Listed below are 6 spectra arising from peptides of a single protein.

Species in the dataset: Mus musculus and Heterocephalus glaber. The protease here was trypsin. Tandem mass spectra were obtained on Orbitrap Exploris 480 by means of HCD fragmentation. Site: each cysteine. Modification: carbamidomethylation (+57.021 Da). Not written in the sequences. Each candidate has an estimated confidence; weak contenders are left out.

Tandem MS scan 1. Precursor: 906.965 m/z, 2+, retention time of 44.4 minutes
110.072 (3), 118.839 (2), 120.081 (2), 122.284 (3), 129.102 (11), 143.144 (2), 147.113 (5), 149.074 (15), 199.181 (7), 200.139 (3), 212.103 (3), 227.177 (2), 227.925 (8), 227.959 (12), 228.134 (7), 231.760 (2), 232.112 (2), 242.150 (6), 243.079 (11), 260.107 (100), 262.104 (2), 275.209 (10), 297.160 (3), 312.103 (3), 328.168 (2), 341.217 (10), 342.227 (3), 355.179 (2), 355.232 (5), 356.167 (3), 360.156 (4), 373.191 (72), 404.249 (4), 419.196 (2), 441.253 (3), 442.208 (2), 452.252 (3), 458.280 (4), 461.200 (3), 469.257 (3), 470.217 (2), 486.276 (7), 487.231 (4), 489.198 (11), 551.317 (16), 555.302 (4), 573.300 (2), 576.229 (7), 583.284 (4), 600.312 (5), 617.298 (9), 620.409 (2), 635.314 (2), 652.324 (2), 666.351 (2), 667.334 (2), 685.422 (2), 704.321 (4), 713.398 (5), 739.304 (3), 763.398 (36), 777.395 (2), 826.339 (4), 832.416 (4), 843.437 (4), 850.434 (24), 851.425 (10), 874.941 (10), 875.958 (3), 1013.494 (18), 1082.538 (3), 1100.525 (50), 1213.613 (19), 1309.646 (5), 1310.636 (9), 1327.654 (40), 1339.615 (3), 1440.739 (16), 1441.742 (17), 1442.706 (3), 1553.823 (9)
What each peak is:
- y1, 147.113
- y2, 275.209
- y3, 404.249
- y4, 551.317
- y5, 666.351
- y6, 763.398
- y7, 850.434
- y8, 1013.494
- y9, 1100.525
- y10, 1213.613
- y11, 1327.654
- y12, 1440.739
- y13, 1553.823
- b2, 260.107
- b3, 373.191
- b4, 486.276
- b5, 600.312
- b6, 713.398
- y1-H2O, 129.102
- y7-H2O, 832.416
- y11-H2O, 1309.646
- y11-NH3, 1310.636
- b2-NH3, 243.079
- b3-H2O, 355.179
- b3-NH3, 356.167
- b5-NH3, 583.284
- a2, 232.112
- a4, 458.280
- LI-CO internal, 199.181
- IN-CO internal, 200.139
- LI internal, 227.177
- IN internal, 228.134
- QL internal, 242.150
- LIN internal, 341.217
- QLI internal, 355.232
- PDF internal, 360.156
- PDFE internal, 489.198
- PDFEK internal, 617.298
- imm(F), 120.081
- y12 M+1, 1441.742
Match: MQLINLSYSPDFEKK
Confidence: high, 99%
Alternative assignments: none

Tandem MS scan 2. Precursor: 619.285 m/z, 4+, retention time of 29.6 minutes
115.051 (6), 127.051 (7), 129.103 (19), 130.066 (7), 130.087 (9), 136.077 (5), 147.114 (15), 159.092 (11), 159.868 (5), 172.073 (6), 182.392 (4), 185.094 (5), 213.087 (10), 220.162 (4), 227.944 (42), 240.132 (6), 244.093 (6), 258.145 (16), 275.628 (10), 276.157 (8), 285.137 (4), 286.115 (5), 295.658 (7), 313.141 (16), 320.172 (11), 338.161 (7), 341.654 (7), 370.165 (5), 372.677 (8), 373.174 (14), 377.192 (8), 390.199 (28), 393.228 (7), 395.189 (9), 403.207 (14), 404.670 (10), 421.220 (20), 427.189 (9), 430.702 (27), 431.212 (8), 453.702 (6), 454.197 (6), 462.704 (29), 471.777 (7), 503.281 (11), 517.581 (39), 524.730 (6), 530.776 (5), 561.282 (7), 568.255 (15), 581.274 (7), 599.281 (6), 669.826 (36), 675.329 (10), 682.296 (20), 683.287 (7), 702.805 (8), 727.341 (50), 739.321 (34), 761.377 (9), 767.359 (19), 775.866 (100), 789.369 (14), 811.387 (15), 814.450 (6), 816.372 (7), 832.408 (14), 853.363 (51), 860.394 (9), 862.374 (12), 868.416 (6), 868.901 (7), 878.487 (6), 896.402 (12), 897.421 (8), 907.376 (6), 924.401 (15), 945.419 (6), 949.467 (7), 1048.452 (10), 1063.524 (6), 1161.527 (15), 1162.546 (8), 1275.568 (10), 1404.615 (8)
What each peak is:
- y1, 147.114
- y2, 276.157
- y3, 390.199
- y4, 503.281
- y8(2+), 530.776
- y10(2+), 669.826
- y11(2+), 727.341
- y12(2+), 775.866
- y12(3+), 517.581
- y13(2+), 811.387
- y14(2+), 868.416
- b2, 320.172
- b3, 421.220
- b4, 568.255
- b5(2+), 313.141
- b6, 682.296
- b6(2+), 341.654
- b7, 739.321
- b7(2+), 370.165
- b8, 853.363
- b8(2+), 427.189
- b9, 924.401
- b9(2+), 462.704
- y1-H2O, 129.103
- y1-NH3, 130.087
- y2-H2O, 258.145
- y2-NH3(2+), 130.066
- y3-NH3, 373.174
- y12-NH3(2+), 767.359
- y17-NH3(2+), 945.419
- b3-H2O, 403.207
- b4-H2O(2+), 275.628
- b5-CH4SO, 561.282
- b8-CH4SO, 789.369
- b9-NH3, 907.376
- b9-H2O(2+), 453.702
- b9-NH3(2+), 454.197
- a3, 393.228
- a9, 896.402
- GG internal, 115.051
- GN internal, 172.073
- PD-CO internal, 185.094
- PD internal, 213.087
- NE internal, 244.093
- GGGN internal, 286.115
- imm(Y), 136.077
- imm(W), 159.092
Match: RYTM[Oxidation]GGGNAPDYDRSQWLNEK
Confidence: high, 99%
Alternative assignments: none

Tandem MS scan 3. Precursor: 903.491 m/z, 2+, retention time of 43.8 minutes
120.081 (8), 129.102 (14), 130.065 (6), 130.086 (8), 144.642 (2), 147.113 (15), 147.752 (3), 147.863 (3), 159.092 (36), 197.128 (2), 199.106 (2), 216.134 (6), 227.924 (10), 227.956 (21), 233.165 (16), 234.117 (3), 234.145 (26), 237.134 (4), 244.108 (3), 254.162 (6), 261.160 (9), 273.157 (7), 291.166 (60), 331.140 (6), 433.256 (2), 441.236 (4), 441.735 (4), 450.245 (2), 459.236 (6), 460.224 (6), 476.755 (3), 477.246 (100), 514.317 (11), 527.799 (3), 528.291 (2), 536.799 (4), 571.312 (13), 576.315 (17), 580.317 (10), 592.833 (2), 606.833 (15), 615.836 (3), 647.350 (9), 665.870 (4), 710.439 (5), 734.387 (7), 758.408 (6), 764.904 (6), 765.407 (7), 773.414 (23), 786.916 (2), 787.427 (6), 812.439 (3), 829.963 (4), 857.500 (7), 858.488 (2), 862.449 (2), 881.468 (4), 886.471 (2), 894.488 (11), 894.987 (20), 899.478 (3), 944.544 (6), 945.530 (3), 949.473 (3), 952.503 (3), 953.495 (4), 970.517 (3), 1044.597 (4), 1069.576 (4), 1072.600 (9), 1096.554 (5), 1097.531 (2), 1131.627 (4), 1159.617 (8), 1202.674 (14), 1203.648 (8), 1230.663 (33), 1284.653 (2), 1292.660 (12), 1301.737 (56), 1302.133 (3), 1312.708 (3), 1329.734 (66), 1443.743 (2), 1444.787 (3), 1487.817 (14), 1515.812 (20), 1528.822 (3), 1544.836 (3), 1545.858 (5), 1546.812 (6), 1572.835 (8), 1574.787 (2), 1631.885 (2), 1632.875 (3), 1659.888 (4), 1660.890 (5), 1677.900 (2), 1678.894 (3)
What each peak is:
- y1, 147.113
- y2, 234.145
- y3, 291.166
- y4, 477.246
- y5, 576.315
- y6, 647.350
- y7, 734.387
- y8, 862.449
- y9, 949.473
- y10, 1096.554
- y12, 1292.660
- y14(2+), 773.414
- y15(2+), 829.963
- b2, 261.160
- b4, 514.317
- b6, 710.439
- b7, 857.500
- b8, 944.544
- b9, 1072.600
- b9(2+), 536.799
- b10, 1159.617
- b10(2+), 580.317
- b11, 1230.663
- b11(2+), 615.836
- b12, 1329.734
- b13, 1515.812
- b13(2+), 758.408
- b14, 1572.835
- b14(2+), 786.916
- b15, 1659.888
- y1-H2O, 129.102
- y1-NH3, 130.086
- y2-H2O, 216.134
- y3-H2O, 273.157
- y4-H2O, 459.236
- y4-NH3, 460.224
- y14-NH3(2+), 764.904
- b9-H2O(2+), 527.799
- b9-NH3(2+), 528.291
- b10-H2O(2+), 571.312
- b11-H2O(2+), 606.833
- b12-NH3, 1312.708
- a2, 233.165
- a9, 1044.597
- a10, 1131.627
- a11, 1202.674
- a12, 1301.737
- a13, 1487.817
- a14, 1544.836
- precursor-H2O(2+), 894.488
- precursor-NH3(2+), 894.987
- PV internal, 197.128
- WG internal, 244.108
- PR internal, 254.162
- WGS internal, 331.140
- imm(F), 120.081
- imm(W), 159.092
- y14-NH3(2+) M+1, 765.407
- b15 M+1, 1660.890
Match: FLPRPVFSQSAVWGSK
Confidence: high, 99%
Alternative assignments: none

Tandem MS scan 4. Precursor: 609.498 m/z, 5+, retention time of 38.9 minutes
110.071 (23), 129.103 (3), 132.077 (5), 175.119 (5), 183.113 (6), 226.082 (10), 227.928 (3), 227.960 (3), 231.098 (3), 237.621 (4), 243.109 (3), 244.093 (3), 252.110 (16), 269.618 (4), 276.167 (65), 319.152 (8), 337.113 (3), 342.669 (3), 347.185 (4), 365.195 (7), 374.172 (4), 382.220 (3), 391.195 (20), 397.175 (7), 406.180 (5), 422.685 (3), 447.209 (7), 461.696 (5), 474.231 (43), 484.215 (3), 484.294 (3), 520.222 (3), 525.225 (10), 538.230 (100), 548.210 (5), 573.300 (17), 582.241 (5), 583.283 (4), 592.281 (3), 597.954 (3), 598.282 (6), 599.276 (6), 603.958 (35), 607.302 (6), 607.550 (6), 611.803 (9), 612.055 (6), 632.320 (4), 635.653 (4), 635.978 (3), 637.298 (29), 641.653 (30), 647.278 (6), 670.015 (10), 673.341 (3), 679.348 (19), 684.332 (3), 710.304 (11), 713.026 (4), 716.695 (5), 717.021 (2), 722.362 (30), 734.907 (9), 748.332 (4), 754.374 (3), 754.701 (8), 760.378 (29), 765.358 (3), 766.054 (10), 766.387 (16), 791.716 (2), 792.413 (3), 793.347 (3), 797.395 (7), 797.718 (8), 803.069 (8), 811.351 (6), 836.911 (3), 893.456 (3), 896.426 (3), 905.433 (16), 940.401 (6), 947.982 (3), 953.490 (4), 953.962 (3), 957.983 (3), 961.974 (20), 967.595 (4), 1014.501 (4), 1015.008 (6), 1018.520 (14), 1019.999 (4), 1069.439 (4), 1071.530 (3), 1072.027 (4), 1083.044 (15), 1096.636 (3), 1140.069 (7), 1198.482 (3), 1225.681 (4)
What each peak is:
- y1, 175.119
- y2, 276.167
- y3, 391.195
- y4, 538.230
- y4(2+), 269.618
- y5, 637.298
- y5(2+), 319.152
- y6, 765.358
- y14(3+), 573.300
- b2, 252.110
- b3, 365.195
- b4, 525.225
- b5, 582.241
- b6, 710.304
- b7, 811.351
- b7(2+), 406.180
- b8, 940.401
- b9, 1069.439
- b10, 1198.482
- b15(2+), 905.433
- b15(3+), 603.958
- b16(2+), 961.974
- b16(3+), 641.653
- b17(2+), 1018.520
- b17(3+), 679.348
- b18(2+), 1083.044
- b18(3+), 722.362
- b19(2+), 1140.069
- b19(3+), 760.378
- b20(3+), 803.069
- y3-NH3, 374.172
- y4-CH4SO, 474.231
- y4-H2O, 520.222
- y4-CH4SO(2+), 237.621
- y6-NH3, 748.332
- b3-H2O, 347.185
- b7-H2O, 793.347
- b7-H2O(2+), 397.175
- b8-H2O(2+), 461.696
- b15-H2O(2+), 896.426
- EN-H2O internal, 226.082
- TE internal, 231.098
- NQ internal, 243.109
- EN internal, 244.093
- imm(H), 110.071
Match: HNLCGQTEEEKIRVDILENQVM[Oxidation]DTR
Confidence: high, 99%
Alternative assignments: none

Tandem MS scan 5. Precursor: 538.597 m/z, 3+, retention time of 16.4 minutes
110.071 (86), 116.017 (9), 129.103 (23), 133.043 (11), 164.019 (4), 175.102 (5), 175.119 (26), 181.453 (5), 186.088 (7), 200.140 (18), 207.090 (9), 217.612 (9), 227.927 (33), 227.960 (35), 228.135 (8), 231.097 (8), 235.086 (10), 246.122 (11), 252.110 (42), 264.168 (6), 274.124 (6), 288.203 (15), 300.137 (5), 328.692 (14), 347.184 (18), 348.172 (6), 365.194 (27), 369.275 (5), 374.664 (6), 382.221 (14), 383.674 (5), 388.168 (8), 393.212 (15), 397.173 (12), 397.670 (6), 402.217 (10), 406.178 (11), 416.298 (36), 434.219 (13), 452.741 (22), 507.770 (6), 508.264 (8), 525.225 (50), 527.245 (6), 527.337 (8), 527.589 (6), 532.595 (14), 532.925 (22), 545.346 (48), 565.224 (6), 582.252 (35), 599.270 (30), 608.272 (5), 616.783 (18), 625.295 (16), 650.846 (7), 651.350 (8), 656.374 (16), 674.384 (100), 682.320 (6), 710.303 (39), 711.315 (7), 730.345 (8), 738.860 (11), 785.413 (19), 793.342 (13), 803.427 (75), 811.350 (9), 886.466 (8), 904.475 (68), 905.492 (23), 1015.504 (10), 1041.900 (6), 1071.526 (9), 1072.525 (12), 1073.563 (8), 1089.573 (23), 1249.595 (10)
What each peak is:
- y1, 175.119
- y2, 288.203
- y3, 416.298
- y4, 545.346
- y5, 674.384
- y6, 803.427
- y6(2+), 402.217
- y7, 904.475
- y7(2+), 452.741
- y10, 1249.595
- y10(2+), 625.295
- y12(2+), 738.860
- b2, 252.110
- b3, 365.194
- b4, 525.225
- b5, 582.252
- b6, 710.303
- b7, 811.350
- b7(2+), 406.178
- y3-NH3(2+), 200.140
- y4-H2O, 527.337
- y4-H2O(2+), 264.168
- y5-H2O, 656.374
- y5-H2O(2+), 328.692
- y6-H2O, 785.413
- y6-H2O(2+), 393.212
- y7-H2O, 886.466
- y8-NH3, 1015.504
- y8-H2O(2+), 507.770
- y9-NH3, 1072.525
- y10-NH3(2+), 616.783
- y12-NH3(2+), 730.345
- b2-NH3, 235.086
- b3-H2O, 347.184
- b3-NH3, 348.172
- b5-NH3, 565.224
- b7-H2O, 793.342
- b7-H2O(2+), 397.173
- b7-NH3(2+), 397.670
- precursor-H2O(3+), 532.595
- precursor-NH3(3+), 532.925
- GQ internal, 186.088
- NL internal, 228.135
- TE internal, 231.097
- LC internal, 274.124
- NLC internal, 388.168
- imm(H), 110.071
- imm(C(cam)), 133.043
Match: HNLCGQTEEEKIR
Confidence: high, 99%
Alternative assignments: none

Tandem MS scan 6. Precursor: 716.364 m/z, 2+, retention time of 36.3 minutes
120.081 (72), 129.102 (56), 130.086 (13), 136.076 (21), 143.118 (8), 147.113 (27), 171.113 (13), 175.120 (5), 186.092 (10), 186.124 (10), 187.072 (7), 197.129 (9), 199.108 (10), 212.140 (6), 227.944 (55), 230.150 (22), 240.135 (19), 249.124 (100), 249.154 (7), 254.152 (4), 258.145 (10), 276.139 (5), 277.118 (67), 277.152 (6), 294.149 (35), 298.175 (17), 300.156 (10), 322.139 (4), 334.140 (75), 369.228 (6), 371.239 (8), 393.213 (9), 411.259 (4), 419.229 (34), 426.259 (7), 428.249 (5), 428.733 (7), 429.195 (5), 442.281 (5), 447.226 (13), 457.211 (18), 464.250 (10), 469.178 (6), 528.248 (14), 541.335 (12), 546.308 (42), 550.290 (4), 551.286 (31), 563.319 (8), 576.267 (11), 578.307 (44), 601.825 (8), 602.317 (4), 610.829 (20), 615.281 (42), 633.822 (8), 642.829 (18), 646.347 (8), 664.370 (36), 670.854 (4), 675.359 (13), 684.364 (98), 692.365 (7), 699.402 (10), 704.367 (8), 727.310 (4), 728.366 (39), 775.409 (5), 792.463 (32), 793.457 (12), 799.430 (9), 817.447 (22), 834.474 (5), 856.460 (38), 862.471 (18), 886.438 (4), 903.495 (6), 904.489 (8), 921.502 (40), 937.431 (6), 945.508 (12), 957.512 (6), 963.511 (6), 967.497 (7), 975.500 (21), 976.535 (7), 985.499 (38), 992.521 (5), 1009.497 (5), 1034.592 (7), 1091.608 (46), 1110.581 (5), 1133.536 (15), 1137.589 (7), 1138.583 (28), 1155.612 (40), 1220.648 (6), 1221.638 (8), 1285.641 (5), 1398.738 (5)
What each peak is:
- y1, 147.113
- y2, 294.149
- y3, 457.211
- y4, 528.248
- y5, 615.281
- y6, 728.366
- y7, 856.460
- y7(2+), 428.733
- y8, 985.499
- y10, 1155.612
- y10(2+), 578.307
- y11(2+), 642.829
- b2, 277.118
- b3, 334.140
- b4, 447.226
- b5, 576.267
- b6, 704.367
- b7, 817.447
- b10, 1138.583
- y1-H2O, 129.102
- y1-NH3, 130.086
- y2-CH4SO, 230.150
- y2-H2O, 276.139
- y3-CH4SO, 393.213
- y4-CH4SO, 464.250
- y5-CH4SO, 551.286
- y6-CH4SO, 664.370
- y7-CH4SO, 792.463
- y8-CH4SO, 921.502
- y8-H2O, 967.497
- y9-CH4SO, 1034.592
- y10-CH4SO, 1091.608
- y10-H2O, 1137.589
- y10-CH4SO(2+), 546.308
- y11-CH4SO, 1220.648
- y11-CH4SO(2+), 610.829
- y11-H2O(2+), 633.822
- b7-H2O, 799.430
- b9-H2O, 957.512
- a2, 249.124
- a4, 419.229
- a10, 1110.581
- precursor-CH4SO(2+), 684.364
- GL-CO internal, 143.118
- GL internal, 171.113
- EG internal, 187.072
- EK-H2O internal, 240.135
- EK internal, 258.145
- EGL internal, 300.156
- SAY internal, 322.139
- GLEK internal, 428.249
- SAYM[Oxidation] internal, 469.178
- imm(F), 120.081
- imm(Y), 136.076
Match: FEGLEKISAYM[Oxidation]K
Confidence: high, 99%
Alternative assignments: none

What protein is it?
Glutathione S-transferase (LOC101705794, A0AAX6PK27, Heterocephalus glaber).

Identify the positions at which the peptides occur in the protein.
RYTMGGGNAPDYDRSQWLNEK (32-52), HNLCGQTEEEKIR (86-98), HNLCGQTEEEKIRVDILENQVMDTR (86-110), MQLINLSYSPDFEKK (111-125), FEGLEKISAYMK (190-201), FLPRPVFSQSAVWGSK (205-220).

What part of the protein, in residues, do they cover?
The protein has 220 residues and they cover 89 of them (40%).